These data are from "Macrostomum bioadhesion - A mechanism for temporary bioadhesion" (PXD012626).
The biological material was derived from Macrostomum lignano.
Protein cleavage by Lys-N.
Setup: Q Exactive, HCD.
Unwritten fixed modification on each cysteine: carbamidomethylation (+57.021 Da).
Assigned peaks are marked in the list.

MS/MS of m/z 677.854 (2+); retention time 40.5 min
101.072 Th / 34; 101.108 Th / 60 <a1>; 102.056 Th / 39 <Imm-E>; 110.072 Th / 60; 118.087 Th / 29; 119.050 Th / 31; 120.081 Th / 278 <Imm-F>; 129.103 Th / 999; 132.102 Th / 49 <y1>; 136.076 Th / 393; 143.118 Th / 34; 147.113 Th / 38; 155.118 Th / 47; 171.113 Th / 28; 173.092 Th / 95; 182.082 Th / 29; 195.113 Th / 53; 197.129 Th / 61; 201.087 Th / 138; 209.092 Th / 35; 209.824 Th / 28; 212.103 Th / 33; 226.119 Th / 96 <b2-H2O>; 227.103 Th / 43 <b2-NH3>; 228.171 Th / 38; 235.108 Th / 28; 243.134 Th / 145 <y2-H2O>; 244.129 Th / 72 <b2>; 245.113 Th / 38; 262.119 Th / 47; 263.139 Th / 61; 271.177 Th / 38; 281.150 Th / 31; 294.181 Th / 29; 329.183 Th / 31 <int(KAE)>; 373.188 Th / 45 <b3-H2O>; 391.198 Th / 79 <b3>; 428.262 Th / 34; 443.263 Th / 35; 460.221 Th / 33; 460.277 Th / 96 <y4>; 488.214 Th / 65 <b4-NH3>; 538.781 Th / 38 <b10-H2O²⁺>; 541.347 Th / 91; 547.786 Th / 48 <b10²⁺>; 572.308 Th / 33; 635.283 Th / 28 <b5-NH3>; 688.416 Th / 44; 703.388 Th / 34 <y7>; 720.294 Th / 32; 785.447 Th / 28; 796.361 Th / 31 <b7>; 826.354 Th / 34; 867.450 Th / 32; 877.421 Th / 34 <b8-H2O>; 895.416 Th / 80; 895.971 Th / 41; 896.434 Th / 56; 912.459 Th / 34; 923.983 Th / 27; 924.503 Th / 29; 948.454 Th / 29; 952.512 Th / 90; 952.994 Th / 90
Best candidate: KDFNFGSVKAEL
Confidence: almost certain
Other contenders: none close
Explained intensity: 28%
Bond coverage: 7 of 11
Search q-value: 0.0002
Order not shown by the fragments: K1-D2, N4-F5, G6-S7, K9-A10